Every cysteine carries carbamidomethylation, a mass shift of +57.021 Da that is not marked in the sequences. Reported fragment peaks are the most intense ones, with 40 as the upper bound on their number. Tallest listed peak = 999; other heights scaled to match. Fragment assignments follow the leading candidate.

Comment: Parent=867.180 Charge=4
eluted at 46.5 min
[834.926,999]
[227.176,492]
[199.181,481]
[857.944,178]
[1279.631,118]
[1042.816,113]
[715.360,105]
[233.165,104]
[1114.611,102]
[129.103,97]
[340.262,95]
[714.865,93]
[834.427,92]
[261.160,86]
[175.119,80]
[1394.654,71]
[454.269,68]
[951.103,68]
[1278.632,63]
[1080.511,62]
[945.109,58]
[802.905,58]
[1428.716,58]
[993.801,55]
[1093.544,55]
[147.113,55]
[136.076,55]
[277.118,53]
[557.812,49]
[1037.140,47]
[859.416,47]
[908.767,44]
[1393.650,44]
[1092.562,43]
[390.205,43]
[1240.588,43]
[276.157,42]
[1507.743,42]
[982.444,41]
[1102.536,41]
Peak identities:
  129.103 y1-H2O
  147.113 y1
  199.181 a2
  227.176 b2
  276.157 y2
  340.262 b3
  390.205 int IFE
  557.812 y10(2+)
  714.865 y13(2+)
  715.360 y13(2+)+i
  993.801 y26(3+)
  1042.816 y27(3+)
  1080.511 y28(3+)
  1102.536 y20(2+)
  1114.611 y10
  1428.716 y13
Peptide: IIIFEQENFQGHSHELN(+0.98)GPCPNLKETGVEK
Conf.: more likely than not
Close rivals: IIIFEQENFQGHSHELNGPCPNLKETGVEK selected as M+1 (less likely)
Observed mass: 3464.691 Da

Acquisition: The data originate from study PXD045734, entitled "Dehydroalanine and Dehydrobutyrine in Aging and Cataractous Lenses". The sample was obtained from Homo sapiens. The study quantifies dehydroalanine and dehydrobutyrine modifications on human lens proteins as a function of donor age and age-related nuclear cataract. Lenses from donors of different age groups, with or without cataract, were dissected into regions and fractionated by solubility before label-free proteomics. Conditions of this sample: material: lens fiber cells; extract: urea-insoluble fraction; lens region: inner nucleus. Proteins were digested with trypsin. Mass spectrometer Q Exactive, fragmentation HCD.